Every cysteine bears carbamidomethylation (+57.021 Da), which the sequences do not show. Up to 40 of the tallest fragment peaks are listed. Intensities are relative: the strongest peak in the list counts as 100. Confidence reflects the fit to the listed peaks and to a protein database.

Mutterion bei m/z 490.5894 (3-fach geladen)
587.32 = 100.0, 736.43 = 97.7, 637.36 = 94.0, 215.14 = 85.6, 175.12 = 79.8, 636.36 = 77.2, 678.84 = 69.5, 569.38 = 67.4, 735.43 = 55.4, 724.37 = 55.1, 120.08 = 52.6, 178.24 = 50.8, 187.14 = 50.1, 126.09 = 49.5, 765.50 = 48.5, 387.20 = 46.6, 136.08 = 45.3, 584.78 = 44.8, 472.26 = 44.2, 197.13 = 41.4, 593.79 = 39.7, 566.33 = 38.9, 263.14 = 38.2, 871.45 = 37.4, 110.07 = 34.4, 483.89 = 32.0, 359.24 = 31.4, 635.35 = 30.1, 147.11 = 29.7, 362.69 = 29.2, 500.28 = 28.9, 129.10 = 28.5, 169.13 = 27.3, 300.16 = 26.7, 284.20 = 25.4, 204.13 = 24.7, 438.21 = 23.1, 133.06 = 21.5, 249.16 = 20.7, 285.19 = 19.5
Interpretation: LK(ac)EWFHSLPDR
Posterior probability: 90%
Modified residues: acetylation on K2
Mass error: +0.0 ppm
Intensity explained: 38%
Bond coverage: 8 of 10
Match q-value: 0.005
From protein: BREX-3 system P-loop-containing protein BrxF (Moth_0637, Q2RKS4)
Position in protein: 68-78
Organism: Moorella thermoacetica
Peak annotations:
  175.12 y1+
  387.20 y3+
  500.28 y4+
  587.32 y5+
  724.37 y6+
  362.69 y6++
  871.45 y7+
  593.79 y9++
  678.84 y10++
  284.20 b2+
  584.78 y9-H2O++
  110.07 immonium H
  120.08 immonium F
  126.09 immonium K(ac)-NH3

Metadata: Organism of origin: Moorella thermoacetica ATCC 39073. Sample details: strain: ATCC 39073. enzyme=trypsin. The mass spectrometer used was Orbitrap Fusion Lumos, with HCD as the fragmentation method.